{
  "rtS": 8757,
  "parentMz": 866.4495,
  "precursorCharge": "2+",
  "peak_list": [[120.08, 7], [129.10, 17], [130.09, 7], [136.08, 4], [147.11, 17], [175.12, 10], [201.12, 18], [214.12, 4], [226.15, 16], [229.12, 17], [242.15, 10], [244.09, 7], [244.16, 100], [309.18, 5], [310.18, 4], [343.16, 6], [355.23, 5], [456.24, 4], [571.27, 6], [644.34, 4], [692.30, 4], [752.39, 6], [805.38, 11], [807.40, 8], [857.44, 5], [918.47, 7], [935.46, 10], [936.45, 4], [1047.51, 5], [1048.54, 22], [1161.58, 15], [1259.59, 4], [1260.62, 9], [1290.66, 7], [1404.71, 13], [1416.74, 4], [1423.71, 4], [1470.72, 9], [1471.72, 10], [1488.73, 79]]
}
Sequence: EVVNEILQYREDPK
ID confidence: 0.99
Alternatives: none
Mods: none
Bonds covered: 10 of 13
Protein match: Periplakin isoform X1 (ppl, A0AC58IPA3)
Neutral mass: 1730.884 Da
Order not shown by the fragments: E1-V2, R10-D12
Peak assignments: 147.11 = y1, 244.16 = y2, 644.34 = y5, 807.40 = y6, 935.46 = y7, 1048.54 = y8, 1290.66 = y10, 1404.71 = y11, 752.39 = y12(2+), 229.12 = b2, 571.27 = b5, 1488.73 = b12, 129.10 = y1-H2O, 130.09 = y1-NH3, 226.15 = y2-H2O, 310.18 = b3-H2O, 1470.72 = b12-H2O, 201.12 = a2, 857.44 = precursor-H2O(2+), 214.12 = VN internal, 242.15 = LQ internal, 244.09 = NE internal, 343.16 = VNE internal, 355.23 = ILQ internal, 456.24 = VNEI internal, 136.08 = imm(Y), 1471.72 = b12-H2O+i

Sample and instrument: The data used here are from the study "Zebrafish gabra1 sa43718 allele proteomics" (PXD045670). Biological source: Danio rerio. Proteomics of whole brain homogenates from zebrafish larvae carrying the gabra1 sa43718 nonsense allele compared with wildtype siblings. Pools of nine brains per genotype with two biological replicates were analysed to find proteins with abnormal expression after loss of gabra1 function. TCA precipitation, PreOmics iST tryptic digestion, C18 nanoLC (180 min gradient), Q Exactive Plus DDA top10 positive mode, label-free spectral counts. Conditions of this sample: material: whole brain homogenate. For digestion, trypsin was used.